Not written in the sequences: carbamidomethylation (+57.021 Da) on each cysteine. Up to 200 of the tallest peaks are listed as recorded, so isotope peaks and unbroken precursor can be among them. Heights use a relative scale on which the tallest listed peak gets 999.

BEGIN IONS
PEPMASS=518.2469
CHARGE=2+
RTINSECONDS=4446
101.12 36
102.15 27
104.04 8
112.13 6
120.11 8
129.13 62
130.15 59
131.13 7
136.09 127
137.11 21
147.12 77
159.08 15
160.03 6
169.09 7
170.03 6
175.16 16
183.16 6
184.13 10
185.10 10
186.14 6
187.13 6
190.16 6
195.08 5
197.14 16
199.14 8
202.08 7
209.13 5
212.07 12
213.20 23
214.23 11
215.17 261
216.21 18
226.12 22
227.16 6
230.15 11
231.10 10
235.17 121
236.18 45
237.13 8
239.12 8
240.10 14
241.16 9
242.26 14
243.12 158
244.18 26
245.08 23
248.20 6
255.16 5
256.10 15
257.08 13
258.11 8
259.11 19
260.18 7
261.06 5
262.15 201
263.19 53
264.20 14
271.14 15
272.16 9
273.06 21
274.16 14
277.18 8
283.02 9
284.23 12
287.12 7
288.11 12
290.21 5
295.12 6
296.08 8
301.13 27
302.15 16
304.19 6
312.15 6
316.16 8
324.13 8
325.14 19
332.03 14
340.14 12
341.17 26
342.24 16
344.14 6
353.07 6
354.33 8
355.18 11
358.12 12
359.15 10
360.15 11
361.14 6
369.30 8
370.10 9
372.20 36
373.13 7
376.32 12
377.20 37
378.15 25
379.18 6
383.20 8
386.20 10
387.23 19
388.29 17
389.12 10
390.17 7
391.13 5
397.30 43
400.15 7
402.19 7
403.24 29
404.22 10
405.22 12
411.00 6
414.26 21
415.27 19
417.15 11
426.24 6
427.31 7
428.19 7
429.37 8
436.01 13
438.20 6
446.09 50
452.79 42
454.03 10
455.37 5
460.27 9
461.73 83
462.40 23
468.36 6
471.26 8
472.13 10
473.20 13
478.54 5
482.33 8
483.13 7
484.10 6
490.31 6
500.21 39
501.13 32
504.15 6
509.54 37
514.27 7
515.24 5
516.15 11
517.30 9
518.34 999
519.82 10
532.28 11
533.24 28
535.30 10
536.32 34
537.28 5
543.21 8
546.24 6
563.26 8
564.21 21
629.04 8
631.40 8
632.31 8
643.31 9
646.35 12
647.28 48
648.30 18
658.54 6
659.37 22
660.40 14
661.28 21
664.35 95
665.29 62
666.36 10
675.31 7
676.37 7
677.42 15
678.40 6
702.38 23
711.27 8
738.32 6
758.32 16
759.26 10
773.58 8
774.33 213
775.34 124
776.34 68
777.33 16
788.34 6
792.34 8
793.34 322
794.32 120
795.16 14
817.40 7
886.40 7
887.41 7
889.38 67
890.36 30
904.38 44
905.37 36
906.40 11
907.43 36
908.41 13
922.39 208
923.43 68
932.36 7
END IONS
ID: LEEMRDDK, 90%
PTMs: none; Precursor mass error: +8.7 ppm; Cleavages seen: 7 of 7; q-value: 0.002; Source protein: Myosin-2 (MYH2, Q9UKX2); Neutral mass: 1034.479 Da
Peak assignments:
793.34 y6
215.17 a2
774.33 b6
922.39 y7
262.15 y2
243.12 b2
794.32 y6+i
664.35 y5
461.73 y7²⁺
147.12 y1
923.43 y7+i
889.38 b7
129.13 y1-H2O
647.28 y5-NH3
904.38 y7-H2O
397.30 y6²⁺
377.20 y3
372.20 b3
890.36 b7+i
533.24 y4
659.37 b5
648.30 y5-NH3+i
646.35 y5-H2O
104.04 immonium M
373.13 b3+i

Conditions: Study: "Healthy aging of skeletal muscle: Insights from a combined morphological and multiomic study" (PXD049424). The sample was sourced from Homo sapiens. The sample: material: skeletal muscle biopsy; clinical group: healthy (no neuromuscular disorder); extract: whole tissue protein lysate, tryptic digest. Proteins were cut into peptides with trypsin. Recorded with HCD fragmentation (instrument: Orbitrap Fusion Lumos). Expect fragment mass errors of up to 0.5 m/z.